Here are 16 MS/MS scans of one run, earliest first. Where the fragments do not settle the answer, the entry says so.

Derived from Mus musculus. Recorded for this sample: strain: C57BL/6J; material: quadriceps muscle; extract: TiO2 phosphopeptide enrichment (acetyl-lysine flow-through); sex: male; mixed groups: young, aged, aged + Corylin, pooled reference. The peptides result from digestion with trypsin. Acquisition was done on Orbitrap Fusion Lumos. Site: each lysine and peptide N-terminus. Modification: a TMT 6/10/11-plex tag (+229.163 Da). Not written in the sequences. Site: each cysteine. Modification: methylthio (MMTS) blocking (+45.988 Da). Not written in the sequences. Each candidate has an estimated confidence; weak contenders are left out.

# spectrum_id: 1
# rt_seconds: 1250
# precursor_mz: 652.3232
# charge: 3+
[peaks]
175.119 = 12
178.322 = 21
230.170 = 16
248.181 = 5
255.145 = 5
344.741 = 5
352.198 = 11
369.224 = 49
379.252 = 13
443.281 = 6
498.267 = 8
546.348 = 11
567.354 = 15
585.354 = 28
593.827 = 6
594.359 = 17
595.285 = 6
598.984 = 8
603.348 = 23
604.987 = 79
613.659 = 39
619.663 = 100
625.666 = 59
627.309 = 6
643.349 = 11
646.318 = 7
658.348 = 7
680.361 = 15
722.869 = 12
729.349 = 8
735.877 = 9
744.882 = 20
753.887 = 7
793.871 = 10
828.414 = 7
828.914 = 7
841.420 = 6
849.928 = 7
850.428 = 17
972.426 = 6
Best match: KTS[Phospho]QSEEEEPPR
Posterior probability: 0.95
Other possibilities: KT[Phospho]SQSEEEEPPR, 0.05
From protein: [F-actin]-monooxygenase MICAL3 (Mical3, Q8CJ19)
Peak assignments, assuming the first:
175.12  y(1)
230.17  tag ion
255.15  y(2)-NH3
344.74  b(2)++
352.20  y(3)-NH3
369.22  y(3)
379.25  b(3)-H3PO4++
443.28  b(4)-H3PO4++
498.27  y(4)
619.66  precursor-H3PO4+++
627.31  y(5)
646.32  precursor-H2O+++
680.36  b(8)-H3PO4++
729.35  b(8)++
744.88  b(9)-H3PO4++
793.87  b(9)++
972.43  y(8)

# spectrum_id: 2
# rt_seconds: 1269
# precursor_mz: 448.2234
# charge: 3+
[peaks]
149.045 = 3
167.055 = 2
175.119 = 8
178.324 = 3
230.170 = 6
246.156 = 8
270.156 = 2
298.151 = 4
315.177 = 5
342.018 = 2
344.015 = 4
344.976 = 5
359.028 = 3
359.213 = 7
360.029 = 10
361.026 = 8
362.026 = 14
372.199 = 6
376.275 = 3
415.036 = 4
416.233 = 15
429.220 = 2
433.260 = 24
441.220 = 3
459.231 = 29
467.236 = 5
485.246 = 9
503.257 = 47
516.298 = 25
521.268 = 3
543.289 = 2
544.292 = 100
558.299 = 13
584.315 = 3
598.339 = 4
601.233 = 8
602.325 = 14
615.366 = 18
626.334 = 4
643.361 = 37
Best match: EGQVVSTS[Phospho]AR
Posterior probability: 0.70
Other possibilities: EGQVVS[Phospho]TSAR, 0.15; EGQVVST[Phospho]SAR, 0.10
From protein: Titin (Ttn, A2ASS6)
Peak assignments, assuming the first:
175.12  y(1)
230.17  tag ion
246.16  y(2)
315.18  y(3)-H3PO4
359.21  b(1)
416.23  b(2)
503.26  y(5)-H3PO4
516.30  a(3)
544.29  b(3)
601.23  y(5)
602.33  y(6)-H3PO4
615.37  a(4)
626.33  b(4)-NH3
643.36  b(4)

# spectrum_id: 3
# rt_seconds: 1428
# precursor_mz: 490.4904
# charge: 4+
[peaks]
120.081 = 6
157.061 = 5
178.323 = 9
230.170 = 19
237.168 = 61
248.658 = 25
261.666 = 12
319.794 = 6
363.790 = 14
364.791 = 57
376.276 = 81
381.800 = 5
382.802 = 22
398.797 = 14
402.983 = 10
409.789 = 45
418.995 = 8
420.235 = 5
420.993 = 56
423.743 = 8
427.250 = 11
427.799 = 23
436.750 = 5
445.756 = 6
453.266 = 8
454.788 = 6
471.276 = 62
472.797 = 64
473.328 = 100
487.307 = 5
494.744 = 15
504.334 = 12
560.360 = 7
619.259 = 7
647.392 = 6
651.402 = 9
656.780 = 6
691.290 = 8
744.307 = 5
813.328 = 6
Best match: GTT[Phospho]PPRS[Phospho]PESSPK
Posterior probability: 0.80
Other possibilities: GT[Phospho]TPPRS[Phospho]PESSPK, 0.20
From protein: Junctophilin-1 (Jph1, Q9ET80)
Peak assignments, assuming the first:
230.17  tag ion
237.17  y(2)++
376.28  y(1)
471.28  b(3)-H3PO4
473.33  y(2)
494.74  b(7)-H3PO4++
560.36  y(3)
647.39  y(4)
656.78  b(9)++
691.29  b(10)-H2O++
744.31  internal PPRS[Phospho]PE

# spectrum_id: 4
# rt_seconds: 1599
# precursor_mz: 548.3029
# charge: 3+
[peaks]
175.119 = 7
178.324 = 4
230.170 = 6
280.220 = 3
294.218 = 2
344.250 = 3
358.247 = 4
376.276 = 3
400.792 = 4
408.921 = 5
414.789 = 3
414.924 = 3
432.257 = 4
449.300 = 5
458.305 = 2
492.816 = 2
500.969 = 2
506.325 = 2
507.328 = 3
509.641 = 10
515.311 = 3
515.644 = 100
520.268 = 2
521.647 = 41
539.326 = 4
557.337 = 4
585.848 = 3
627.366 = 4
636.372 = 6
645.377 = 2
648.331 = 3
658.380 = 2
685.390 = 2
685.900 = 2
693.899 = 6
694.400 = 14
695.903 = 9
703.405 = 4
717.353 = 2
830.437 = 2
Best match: KQLS[Phospho]SEGTVR
Posterior probability: 0.95
From protein: E3 ubiquitin-protein ligase makorin-2 (Mkrn2, Q9ERV1)
Peak assignments:
175.12  y(1)
230.17  tag ion
294.22  b(1)++
358.25  b(2)++
414.79  b(3)++
432.26  y(4)
449.30  b(4)-H3PO4++
492.82  b(5)-H3PO4++
515.64  precursor-H3PO4+++
557.34  b(6)-H3PO4++
585.85  b(7)-H3PO4++
636.37  b(8)-H3PO4++
648.33  y(6)
685.90  b(9)-H3PO4++
717.35  y(7)-H3PO4
830.44  y(8)-H3PO4

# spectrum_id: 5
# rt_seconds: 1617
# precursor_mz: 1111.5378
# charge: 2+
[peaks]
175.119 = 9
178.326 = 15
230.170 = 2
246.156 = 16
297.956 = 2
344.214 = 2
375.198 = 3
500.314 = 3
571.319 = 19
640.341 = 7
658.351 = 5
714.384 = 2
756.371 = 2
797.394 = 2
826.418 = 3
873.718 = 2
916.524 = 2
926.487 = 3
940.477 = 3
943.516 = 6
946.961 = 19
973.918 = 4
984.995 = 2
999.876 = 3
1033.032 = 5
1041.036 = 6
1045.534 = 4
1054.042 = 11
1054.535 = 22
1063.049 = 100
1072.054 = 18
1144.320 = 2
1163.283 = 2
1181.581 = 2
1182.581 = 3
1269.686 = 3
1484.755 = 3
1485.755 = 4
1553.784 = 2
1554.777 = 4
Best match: NRVGTGEPVETDS[Phospho]PVEAR
Posterior probability: 0.85
From protein: Titin (Ttn, A2ASS6)
Peak assignments:
175.12  y(1)
230.17  tag ion
246.16  y(2)
344.21  b(1)
375.20  y(3)
500.31  b(2)
571.32  y(5)
640.34  y(6)-H3PO4
926.49  b(7)-NH3
943.52  b(7)
1181.58  y(11)-H3PO4
1182.58  y(11)-H3PO4 M+1
1484.76  b(12)
1485.76  b(12) M+1
1553.78  b(13)-H3PO4

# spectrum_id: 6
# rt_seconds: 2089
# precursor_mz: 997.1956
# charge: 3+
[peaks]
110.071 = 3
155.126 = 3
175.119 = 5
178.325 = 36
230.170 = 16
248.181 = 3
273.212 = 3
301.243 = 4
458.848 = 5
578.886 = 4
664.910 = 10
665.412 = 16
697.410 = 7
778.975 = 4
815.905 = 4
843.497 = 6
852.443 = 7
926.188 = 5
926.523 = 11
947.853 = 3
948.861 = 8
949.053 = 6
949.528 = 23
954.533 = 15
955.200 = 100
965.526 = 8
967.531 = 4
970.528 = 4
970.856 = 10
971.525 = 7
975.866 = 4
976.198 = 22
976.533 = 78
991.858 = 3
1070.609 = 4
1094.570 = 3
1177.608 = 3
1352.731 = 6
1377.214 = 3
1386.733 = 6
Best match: KKM[Oxidation]EGDLNEM[Oxidation]EIQLNHANR
Posterior probability: 0.60
Peak assignments:
110.07  imm. H
175.12  y(1)
230.17  tag ion
852.44  y(7)
965.53  y(8)
975.87  precursor-CH4SO+++
1094.57  y(9)
1177.61  y(10)-CH4SO

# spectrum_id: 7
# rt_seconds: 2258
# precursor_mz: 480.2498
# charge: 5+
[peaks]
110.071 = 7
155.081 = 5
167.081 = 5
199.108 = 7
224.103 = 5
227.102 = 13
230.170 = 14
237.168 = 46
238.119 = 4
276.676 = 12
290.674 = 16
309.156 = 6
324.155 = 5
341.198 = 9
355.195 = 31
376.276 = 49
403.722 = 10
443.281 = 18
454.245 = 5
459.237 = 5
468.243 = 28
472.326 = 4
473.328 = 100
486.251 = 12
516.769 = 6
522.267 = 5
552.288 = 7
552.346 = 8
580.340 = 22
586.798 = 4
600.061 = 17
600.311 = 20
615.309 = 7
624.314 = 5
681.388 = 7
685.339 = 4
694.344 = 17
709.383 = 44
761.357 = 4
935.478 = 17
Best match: VNHEPEPAS[Phospho]GASPGATIPK
Posterior probability: 0.65
Other possibilities: VNHEPEPASGAS[Phospho]PGATIPK, 0.35
From protein: Myc box-dependent-interacting protein 1 (Bin1, O08539)
Peak assignments, assuming the first:
110.07  imm. H
155.08  internal PG
199.11  internal EP-CO
227.10  internal EP
230.17  tag ion
237.17  y(2)++
290.67  b(3)++
324.16  internal PEP
355.20  b(4)++
376.28  y(1)
403.72  b(5)++
443.28  b(2)
459.24  b(6)-H2O++
468.24  b(6)++
473.33  y(2)
516.77  b(7)++
552.29  b(8)++
552.35  a(3)
580.34  b(3)
586.80  b(9)-H3PO4++
600.06  precursor++++
600.31  precursor++++ M+1
615.31  b(10)-H3PO4++
681.39  a(4)
694.34  b(12)-H3PO4++
709.38  b(4)
935.48  b(6)

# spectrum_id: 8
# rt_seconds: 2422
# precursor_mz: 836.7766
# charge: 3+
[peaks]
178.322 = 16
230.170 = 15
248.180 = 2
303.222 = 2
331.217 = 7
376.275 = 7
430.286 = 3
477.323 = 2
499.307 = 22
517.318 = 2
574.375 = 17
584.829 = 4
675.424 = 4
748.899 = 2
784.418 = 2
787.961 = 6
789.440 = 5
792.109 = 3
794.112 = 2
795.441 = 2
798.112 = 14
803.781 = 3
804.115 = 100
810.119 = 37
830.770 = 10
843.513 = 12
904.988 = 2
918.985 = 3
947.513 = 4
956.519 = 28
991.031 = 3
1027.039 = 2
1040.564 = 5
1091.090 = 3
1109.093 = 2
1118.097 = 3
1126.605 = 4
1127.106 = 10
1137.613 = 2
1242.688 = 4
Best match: TVS[Phospho]PSTIRDGPSSAPATPTK
Posterior probability: 0.50
Other possibilities: TVSPS[Phospho]TIRDGPSSAPATPTK, 0.35; TVSPST[Phospho]IRDGPSSAPATPTK, 0.10
From protein: Deubiquitinating protein VCPIP1 (Vcpip1, Q8CDG3)
Peak assignments, assuming the first:
230.17  tag ion
303.22  a(1)
331.22  b(1)
376.28  y(1)
430.29  b(2)
477.32  y(2)
499.31  b(3)-H3PO4
574.38  y(3)
584.83  b(9)-H3PO4++
675.42  y(4)
748.90  b(13)-H3PO4++
784.42  b(14)-H3PO4++
804.12  precursor-H3PO4+++
830.77  precursor-H2O+++
843.51  y(6)
918.99  b(17)-H3PO4++
947.51  y(17)-H2O++
956.52  y(17)++
991.03  y(18)-H3PO4++
1040.56  y(19)-H3PO4++
1242.69  y(11)

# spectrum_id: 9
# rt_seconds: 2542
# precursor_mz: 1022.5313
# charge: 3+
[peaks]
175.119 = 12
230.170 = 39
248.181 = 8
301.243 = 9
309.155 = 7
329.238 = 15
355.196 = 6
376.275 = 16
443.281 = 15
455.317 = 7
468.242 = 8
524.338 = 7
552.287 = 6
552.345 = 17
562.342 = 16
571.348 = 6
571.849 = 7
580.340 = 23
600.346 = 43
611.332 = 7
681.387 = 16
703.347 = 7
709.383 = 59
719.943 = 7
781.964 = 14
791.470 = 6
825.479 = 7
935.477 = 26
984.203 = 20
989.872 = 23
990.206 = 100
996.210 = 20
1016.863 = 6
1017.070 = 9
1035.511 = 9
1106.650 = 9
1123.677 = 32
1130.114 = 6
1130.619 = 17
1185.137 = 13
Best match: VNHEPEPASGASPGATIPKS[Phospho]PSQLR
Posterior probability: 0.90
From protein: Myc box-dependent-interacting protein 1 (Bin1, O08539)
Peak assignments:
175.12  y(1)
230.17  tag ion
301.24  a(1)
329.24  b(1)
355.20  b(4)++
443.28  b(2)
455.32  internal PK
468.24  b(6)++
552.29  b(8)++
552.35  a(3)
562.34  y(8)-H3PO4++
580.34  b(3)
600.35  y(5)
611.33  y(8)++
681.39  a(4)
703.35  b(12)++
709.38  b(4)
781.96  y(13)-H3PO4++
825.48  y(14)-H3PO4++
935.48  b(6)
989.87  precursor-H3PO4+++
1016.86  precursor-NH3+++
1017.07  y(19)-H3PO4++
1123.68  y(8)-H3PO4
1130.11  y(21)-H3PO4++

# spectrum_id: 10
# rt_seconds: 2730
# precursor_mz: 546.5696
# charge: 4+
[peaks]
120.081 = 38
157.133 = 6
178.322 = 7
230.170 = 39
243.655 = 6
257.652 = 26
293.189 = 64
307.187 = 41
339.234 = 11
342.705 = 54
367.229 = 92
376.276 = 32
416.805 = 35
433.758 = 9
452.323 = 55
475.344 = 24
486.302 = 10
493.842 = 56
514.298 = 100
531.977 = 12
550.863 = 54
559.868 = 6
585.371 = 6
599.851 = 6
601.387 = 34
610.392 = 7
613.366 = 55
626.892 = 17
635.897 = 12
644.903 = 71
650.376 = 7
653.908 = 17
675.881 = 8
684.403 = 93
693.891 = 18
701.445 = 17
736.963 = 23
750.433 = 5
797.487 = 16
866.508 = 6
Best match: HFVALSTNT[Phospho]AKVK
Posterior probability: 0.85
Other possibilities: HFVALST[Phospho]NTAKVK, 0.10
Peak assignments, assuming the first:
120.08  imm. F
230.17  tag ion
257.65  b(2)++
307.19  b(3)++
339.23  a(1)
342.71  b(4)++
367.23  b(1)
376.28  y(1)
416.81  y(3)++
433.76  b(6)-H2O++
452.32  y(4)++
475.34  y(2)
486.30  a(2)
493.84  y(5)-H3PO4++
514.30  b(2)
550.86  y(6)-H3PO4++
585.37  a(3)
599.85  y(6)++
601.39  y(7)-H3PO4++
613.37  b(3)
644.90  y(8)-H3PO4++
650.38  y(7)++
684.40  b(4)
693.89  y(8)++
701.45  y(9)-H3PO4++
736.96  y(10)-H3PO4++
750.43  y(9)++
797.49  b(5)
866.51  b(6)-H2O

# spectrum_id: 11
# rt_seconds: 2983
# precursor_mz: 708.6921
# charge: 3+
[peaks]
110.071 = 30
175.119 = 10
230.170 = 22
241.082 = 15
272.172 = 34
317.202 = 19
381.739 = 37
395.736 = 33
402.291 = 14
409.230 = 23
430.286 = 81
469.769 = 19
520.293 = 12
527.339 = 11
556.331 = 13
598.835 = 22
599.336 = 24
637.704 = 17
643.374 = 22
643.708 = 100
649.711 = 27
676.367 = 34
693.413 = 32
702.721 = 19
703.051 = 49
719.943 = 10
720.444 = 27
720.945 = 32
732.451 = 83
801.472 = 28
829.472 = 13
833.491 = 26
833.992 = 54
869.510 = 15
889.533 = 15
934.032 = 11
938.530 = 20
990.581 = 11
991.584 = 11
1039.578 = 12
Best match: SLPPS[Phospho]PVTHS[Phospho]PLLHPR
Posterior probability: 0.99
From protein: Obscurin (Obscn, A2AAJ9)
Peak assignments:
110.07  imm. H
175.12  y(1)
230.17  tag ion
272.17  y(2)
317.20  b(1)
402.29  a(2)
409.23  y(3)
430.29  b(2)
469.77  y(8)-H3PO4++
520.29  y(9)-H3PO4++
527.34  b(3)
693.41  b(5)-H3PO4
732.45  y(6)
801.47  y(7)-H3PO4
889.53  b(7)-H3PO4
938.53  y(8)-H3PO4
990.58  b(8)-H3PO4
991.58  b(8)-H3PO4 M+1
1039.58  y(9)-H3PO4

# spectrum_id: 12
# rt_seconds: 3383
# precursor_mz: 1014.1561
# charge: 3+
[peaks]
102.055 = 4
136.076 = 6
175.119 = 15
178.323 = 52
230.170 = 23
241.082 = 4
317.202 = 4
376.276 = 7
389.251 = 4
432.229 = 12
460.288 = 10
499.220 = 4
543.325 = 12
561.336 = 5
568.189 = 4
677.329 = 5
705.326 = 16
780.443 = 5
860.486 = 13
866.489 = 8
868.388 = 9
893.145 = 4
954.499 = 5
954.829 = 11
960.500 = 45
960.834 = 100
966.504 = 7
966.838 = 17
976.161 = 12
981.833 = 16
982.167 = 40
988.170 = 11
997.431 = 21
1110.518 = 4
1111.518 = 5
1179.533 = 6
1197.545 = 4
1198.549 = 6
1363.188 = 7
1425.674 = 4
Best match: SDSGEYELSVQIENM[Oxidation]KDT[Phospho]ATIR
Posterior probability: 0.90
Other possibilities: SDSGEYELS[Phospho]VQIENM[Oxidation]KDTATIR, 0.10
From protein: Myosin-binding protein C, fast-type (Mybpc2, Q5XKE0)
Peak assignments, assuming the first:
102.06  imm. E
136.08  imm. Y
175.12  y(1)
230.17  tag ion
317.20  b(1)
389.25  y(3)
432.23  b(2)
460.29  y(4)
543.33  y(5)-H3PO4
677.33  a(5)
705.33  b(5)
868.39  b(6)
997.43  b(7)
1110.52  b(8)
1111.52  b(8) M+1
1179.53  b(9)-H2O
1197.55  b(9)
1198.55  b(9) M+1

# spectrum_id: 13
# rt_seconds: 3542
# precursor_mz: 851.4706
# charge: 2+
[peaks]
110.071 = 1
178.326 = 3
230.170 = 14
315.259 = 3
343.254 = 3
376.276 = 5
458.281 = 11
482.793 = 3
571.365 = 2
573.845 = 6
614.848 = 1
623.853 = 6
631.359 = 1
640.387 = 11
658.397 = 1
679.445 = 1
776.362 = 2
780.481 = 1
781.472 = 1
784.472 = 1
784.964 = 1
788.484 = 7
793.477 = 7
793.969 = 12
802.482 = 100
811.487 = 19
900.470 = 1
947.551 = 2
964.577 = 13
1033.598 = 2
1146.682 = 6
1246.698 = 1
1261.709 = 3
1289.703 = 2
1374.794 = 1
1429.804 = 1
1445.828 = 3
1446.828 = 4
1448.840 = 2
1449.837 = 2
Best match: IDIS[Phospho]PSTFRK
Posterior probability: 0.99
From protein: Thyroid hormone receptor-associated protein 3 (Thrap3, Q569Z6)
Peak assignments:
230.17  tag ion
315.26  a(1)
343.25  b(1)
376.28  y(1)
458.28  b(2)
482.79  y(6)++
571.37  b(3)
573.85  y(8)-H3PO4++
614.85  b(9)-H3PO4++
631.36  y(9)-H3PO4++
640.39  b(4)-H3PO4
679.45  y(3)
802.48  precursor-H3PO4++
947.55  y(6)-NH3
964.58  y(6)
1033.60  y(7)-H3PO4
1146.68  y(8)-H3PO4
1261.71  y(9)-H3PO4

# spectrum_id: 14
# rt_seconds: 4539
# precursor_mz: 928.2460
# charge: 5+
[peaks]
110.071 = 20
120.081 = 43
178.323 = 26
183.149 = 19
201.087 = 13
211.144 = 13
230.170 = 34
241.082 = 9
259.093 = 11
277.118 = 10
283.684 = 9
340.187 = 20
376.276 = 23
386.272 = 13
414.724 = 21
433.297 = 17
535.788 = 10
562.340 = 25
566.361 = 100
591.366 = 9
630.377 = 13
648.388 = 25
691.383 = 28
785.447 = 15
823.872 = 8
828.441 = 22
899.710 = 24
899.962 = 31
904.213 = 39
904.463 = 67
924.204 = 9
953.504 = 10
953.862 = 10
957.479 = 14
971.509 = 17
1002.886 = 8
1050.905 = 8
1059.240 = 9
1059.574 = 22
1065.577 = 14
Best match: RPT[Phospho]PPASGNEMTNFAFELDPLELEEEEAELGEHGGSAK
Posterior probability: 0.55
Peak assignments:
110.07  imm. H
120.08  imm. F
230.17  tag ion
283.68  b(3)-H3PO4++
340.19  internal PLE
376.28  y(1)
386.27  b(1)
566.36  b(3)-H3PO4
591.37  y(4)
630.38  y(5)-H2O
648.39  y(5)
785.45  y(6)
953.50  y(8)-H2O
971.51  y(8)

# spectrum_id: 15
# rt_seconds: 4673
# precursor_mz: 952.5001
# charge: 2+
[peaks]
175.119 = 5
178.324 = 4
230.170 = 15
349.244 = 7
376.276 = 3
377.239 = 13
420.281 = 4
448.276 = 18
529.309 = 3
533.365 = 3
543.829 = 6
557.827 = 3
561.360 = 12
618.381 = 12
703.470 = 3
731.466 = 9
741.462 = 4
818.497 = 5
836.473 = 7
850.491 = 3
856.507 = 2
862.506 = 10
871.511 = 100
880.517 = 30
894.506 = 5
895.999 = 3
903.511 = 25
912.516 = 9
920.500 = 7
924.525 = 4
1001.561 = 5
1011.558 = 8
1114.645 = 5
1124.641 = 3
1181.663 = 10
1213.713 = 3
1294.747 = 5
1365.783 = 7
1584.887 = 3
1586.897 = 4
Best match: FALGLSGGS[Phospho]LVSM[Oxidation]LAR
Posterior probability: 0.95
Peak assignments:
175.12  y(1)
230.17  tag ion
349.24  a(1)
377.24  b(1)
420.28  a(2)
448.28  b(2)
529.31  y(5)-CH4SO
533.37  a(3)
561.36  b(3)
618.38  b(4)
703.47  a(5)
731.47  b(5)
741.46  y(7)-CH4SO
818.50  b(6)
903.51  precursor-H3PO4++
920.50  precursor-CH4SO++
1001.56  b(9)-H3PO4
1114.65  b(10)-H3PO4
1213.71  b(11)-H3PO4

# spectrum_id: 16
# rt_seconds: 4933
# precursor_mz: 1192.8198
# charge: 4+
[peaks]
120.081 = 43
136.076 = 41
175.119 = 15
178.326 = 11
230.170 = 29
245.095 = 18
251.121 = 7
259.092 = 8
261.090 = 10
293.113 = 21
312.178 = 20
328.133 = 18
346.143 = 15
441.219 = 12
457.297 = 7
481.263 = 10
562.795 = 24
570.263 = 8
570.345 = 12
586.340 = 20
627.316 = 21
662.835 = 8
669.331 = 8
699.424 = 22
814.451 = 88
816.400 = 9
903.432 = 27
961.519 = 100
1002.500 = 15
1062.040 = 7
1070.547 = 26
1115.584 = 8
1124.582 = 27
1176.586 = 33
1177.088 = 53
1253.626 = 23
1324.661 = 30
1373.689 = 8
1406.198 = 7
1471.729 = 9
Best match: LNEIDFYEAFMEEPM[Oxidation]TIPDKPNS[Phospho]EEEIVSFVEEHR
Posterior probability: 0.90
From protein: Calsequestrin-1 (Casq1, O09165)
Peak assignments:
120.08  imm. F
136.08  imm. Y
175.12  y(1)
230.17  tag ion
245.10  internal PM[Oxidation]
259.09  internal EE
261.09  internal ME
293.11  internal YE
312.18  y(2)
328.13  internal PM[Oxidation]T-H2O
346.14  internal PM[Oxidation]T
441.22  y(3)
457.30  b(2)
570.26  y(4)
570.35  internal PDK
586.34  b(3)
669.33  y(5)
699.42  b(4)
814.45  b(5)
816.40  y(6)
903.43  y(7)
961.52  b(6)
1002.50  y(8)
1070.55  y(16)-H3PO4++
1115.58  y(9)
1124.58  b(7)
1176.59  y(18)-H3PO4++
1177.09  y(18)-H3PO4++ M+1
1253.63  b(8)
1324.66  b(9)
1471.73  b(10)